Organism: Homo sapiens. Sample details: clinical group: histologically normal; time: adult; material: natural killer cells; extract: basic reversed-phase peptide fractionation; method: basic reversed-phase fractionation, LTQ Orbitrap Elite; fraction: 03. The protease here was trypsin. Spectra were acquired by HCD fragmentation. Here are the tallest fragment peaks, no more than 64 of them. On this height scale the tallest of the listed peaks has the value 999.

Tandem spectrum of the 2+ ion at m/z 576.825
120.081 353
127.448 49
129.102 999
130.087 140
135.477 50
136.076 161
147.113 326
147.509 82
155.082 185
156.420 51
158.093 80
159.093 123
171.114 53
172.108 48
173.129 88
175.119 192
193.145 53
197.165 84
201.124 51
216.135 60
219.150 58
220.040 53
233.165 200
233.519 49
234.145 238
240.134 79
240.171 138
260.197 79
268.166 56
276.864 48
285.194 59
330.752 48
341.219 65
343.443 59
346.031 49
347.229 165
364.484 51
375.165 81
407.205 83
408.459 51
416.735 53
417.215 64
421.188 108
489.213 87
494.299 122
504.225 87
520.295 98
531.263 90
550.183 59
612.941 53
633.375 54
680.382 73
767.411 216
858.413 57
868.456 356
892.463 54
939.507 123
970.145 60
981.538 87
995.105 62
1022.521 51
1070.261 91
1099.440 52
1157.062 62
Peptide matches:
* [Carbamyl]-KITSWFLSK, 99%
Mods: carbamylation on the N-terminus; Calculated monoisotopic mass: 1151.6339 Da; Intensity explained: 50%; Bonds covered: 8 of 8; Protein: Phosphatidylinositol 3,4,5-trisphosphate 5-phosphatase 1 (INPP5D, Q92835); Position in protein: 421-429; Taxon: Homo sapiens; Precursor neutral mass: 1151.635 Da; Stretches of unproven order: none
Peak identities:
120.081 353 imm. F
127.448 49 ?
129.102 999 y1-H2O
130.087 140 y1-NH3
135.477 50 ?
136.076 161 ?
147.113 326 y1
147.509 82 ?
155.082 185 ?
156.420 51 ?
158.093 80 ?
159.093 123 imm. W
171.114 53 ?
172.108 48 b1
173.129 88 ?
175.119 192 ?
193.145 53 ?
197.165 84 ?
201.124 51 ?
216.135 60 y2-H2O
219.150 58 ?
220.040 53 ?
233.165 200 ?
233.519 49 ?
234.145 238 y2
240.134 79 ?
240.171 138 ?
260.197 79 ?
268.166 56 b2-NH3
276.864 48 ?
285.194 59 b2
330.752 48 ?
341.219 65 ?
343.443 59 ?
346.031 49 ?
347.229 165 y3
364.484 51 ?
375.165 81 int(TSW)
407.205 83 ?
408.459 51 ?
416.735 53 ?
417.215 64 ?
421.188 108 int(SWF)
489.213 87 ?
494.299 122 y4
504.225 87 ?
520.295 98 ?
531.263 90 ?
550.183 59 ?
612.941 53 ?
633.375 54 ?
680.382 73 y5
767.411 216 y6
858.413 57 ?
868.456 356 y7
892.463 54 ?
939.507 123 ?
970.145 60 ?
981.538 87 y8
995.105 62 ?
1022.521 51 ?
1070.261 91 ?
1099.440 52 ?
1157.062 62 ?